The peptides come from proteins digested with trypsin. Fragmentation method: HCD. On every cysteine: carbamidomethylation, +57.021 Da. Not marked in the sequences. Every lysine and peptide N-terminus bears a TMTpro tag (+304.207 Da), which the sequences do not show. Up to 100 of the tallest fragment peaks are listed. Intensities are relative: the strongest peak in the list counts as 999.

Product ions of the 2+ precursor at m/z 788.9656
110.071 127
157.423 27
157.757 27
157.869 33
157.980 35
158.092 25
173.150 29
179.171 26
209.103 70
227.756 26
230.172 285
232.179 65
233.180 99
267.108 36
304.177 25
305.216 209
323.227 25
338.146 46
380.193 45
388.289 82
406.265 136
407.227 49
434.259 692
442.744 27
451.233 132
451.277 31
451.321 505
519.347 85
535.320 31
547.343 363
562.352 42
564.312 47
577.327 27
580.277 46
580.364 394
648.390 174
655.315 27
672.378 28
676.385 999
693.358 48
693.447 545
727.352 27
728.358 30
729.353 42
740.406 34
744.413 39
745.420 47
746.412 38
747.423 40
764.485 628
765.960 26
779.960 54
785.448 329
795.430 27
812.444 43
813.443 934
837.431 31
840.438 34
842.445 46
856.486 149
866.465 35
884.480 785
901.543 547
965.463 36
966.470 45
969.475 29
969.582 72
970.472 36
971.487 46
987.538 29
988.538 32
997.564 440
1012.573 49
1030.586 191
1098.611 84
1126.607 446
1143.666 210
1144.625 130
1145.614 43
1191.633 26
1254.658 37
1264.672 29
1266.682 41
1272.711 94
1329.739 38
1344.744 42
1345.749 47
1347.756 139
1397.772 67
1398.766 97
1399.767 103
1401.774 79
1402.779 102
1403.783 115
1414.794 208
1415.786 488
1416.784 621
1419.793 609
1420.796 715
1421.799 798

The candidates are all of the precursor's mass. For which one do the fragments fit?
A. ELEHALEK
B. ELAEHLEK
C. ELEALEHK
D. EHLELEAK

Select A (ELEHALEK). Matched b and y ions per candidate: 17 for A, 12 for B, 10 for C and 7 for D.

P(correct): 99%
Fragment matches:
m/z 110.071: imm. H
m/z 209.103: internal HA
m/z 267.108: internal EH
m/z 305.216: whole tag
m/z 338.146: internal EHA
m/z 380.193: internal LEH
m/z 406.265: a1
m/z 407.227: b4++
m/z 434.259: b1
m/z 442.744: b5++
m/z 451.233: internal LEHA
m/z 451.277: y5++
m/z 451.321: y1
m/z 519.347: a2
m/z 547.343: b2
m/z 562.352: y2-H2O
m/z 580.364: y2
m/z 648.390: a3
m/z 676.385: b3
m/z 693.447: y3
m/z 764.485: y4
m/z 779.960: parent-H2O++
m/z 785.448: a4
m/z 795.430: b4-H2O
m/z 813.443: b4
m/z 856.486: a5
m/z 866.465: b5-H2O
m/z 884.480: b5
m/z 901.543: y5
m/z 997.564: b6
m/z 1012.573: y6-H2O
m/z 1030.586: y6
m/z 1098.611: a7
m/z 1126.607: b7
m/z 1143.666: y7